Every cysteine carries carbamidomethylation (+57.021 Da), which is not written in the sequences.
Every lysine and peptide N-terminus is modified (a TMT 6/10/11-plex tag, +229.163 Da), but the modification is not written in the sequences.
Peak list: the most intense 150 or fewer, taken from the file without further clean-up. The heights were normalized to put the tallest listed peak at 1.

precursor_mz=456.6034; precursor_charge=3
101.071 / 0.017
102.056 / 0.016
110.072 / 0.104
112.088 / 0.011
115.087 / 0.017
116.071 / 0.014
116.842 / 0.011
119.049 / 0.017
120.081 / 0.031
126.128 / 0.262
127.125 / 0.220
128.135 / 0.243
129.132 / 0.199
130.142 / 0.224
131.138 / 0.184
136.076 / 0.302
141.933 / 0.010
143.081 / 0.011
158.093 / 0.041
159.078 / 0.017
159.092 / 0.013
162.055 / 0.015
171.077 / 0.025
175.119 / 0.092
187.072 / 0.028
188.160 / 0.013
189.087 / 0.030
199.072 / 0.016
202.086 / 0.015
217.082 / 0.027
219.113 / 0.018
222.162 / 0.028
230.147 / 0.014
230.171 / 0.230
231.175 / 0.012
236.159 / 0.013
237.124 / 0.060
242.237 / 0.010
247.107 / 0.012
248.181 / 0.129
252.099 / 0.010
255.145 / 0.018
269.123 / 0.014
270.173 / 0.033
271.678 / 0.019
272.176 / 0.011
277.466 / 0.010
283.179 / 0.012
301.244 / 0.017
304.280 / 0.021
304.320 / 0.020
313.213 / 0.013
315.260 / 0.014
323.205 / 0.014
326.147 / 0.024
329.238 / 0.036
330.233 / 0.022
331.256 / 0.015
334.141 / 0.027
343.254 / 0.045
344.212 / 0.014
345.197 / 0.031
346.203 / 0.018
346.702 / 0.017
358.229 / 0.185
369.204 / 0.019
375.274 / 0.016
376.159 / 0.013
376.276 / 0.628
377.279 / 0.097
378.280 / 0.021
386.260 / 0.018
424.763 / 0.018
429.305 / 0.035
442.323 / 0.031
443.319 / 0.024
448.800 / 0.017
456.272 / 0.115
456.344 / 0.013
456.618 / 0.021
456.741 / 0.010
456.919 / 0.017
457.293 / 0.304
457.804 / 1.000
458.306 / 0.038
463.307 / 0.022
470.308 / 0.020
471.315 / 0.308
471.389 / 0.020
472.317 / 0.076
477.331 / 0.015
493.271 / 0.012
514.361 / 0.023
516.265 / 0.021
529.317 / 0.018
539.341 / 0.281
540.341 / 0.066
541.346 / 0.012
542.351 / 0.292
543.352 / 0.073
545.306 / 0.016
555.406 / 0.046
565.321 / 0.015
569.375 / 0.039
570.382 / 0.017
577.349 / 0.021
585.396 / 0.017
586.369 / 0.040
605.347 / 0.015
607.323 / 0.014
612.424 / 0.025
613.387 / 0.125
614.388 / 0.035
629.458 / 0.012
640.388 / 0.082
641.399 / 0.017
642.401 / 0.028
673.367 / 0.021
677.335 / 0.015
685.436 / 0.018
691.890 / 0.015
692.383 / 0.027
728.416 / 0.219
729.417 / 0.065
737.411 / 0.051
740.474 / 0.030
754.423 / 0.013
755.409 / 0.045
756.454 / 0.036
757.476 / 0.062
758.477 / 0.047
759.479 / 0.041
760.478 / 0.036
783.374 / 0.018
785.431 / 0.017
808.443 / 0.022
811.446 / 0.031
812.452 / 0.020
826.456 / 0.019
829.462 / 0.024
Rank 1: QLAADTYK [high, 99%]
Chemical formula: C56[13C]8H104N12[15N]2O18
Intensity explained: 58%
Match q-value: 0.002
Species: Rattus norvegicus
Termini: one end was not made by the enzyme
Fragment assignments: 101.071 (immonium Q); 115.087 (int. AA-CO); 126.128 (tag reporter); 127.125 (tag reporter); 128.135 (tag reporter); 129.132 (tag reporter); 130.142 (tag reporter); 131.138 (tag reporter); 136.076 (immonium Y); 143.081 (int. AA); 159.078 (int. AD-CO); 187.072 (int. AD); 189.087 (int. DT-CO); 199.072 (int. DT-H2O); 217.082 (int. DT); 230.171 (cleaved tag); 231.175 (cleaved tag M+1); 270.173 (y2^2); 330.233 (a1); 358.229 (b1); 369.204 (y4-H2O^2); 376.276 (y1); 377.279 (y1 M+1); 378.280 (y1 M+2); 443.319 (a2); 471.315 (b2); 472.317 (b2 M+1); 514.361 (a3); 539.341 (y2); 540.341 (y2 M+1); 541.346 (y2 M+2); 542.351 (b3); 543.352 (b3 M+1); 585.396 (a4); 613.387 (b4); 614.388 (b4 M+1); 640.388 (y3); 728.416 (b5); 729.417 (b5 M+1); 737.411 (y4-H2O); 755.409 (y4); 808.443 (y5-H2O); 811.446 (b6-H2O); 812.452 (b6-H2O M+1); 826.456 (y5); 829.462 (b6)

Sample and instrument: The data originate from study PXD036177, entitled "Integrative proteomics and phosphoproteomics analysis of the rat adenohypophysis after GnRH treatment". Sample species: Rattus norvegicus. Conditions of this sample: material: adenohypophysis; multiplexed conditions: negative control and GnRH (gonadorelin) treated. The enzyme used for digestion was trypsin. Fragmentation by HCD; spectra measured on Q Exactive HF.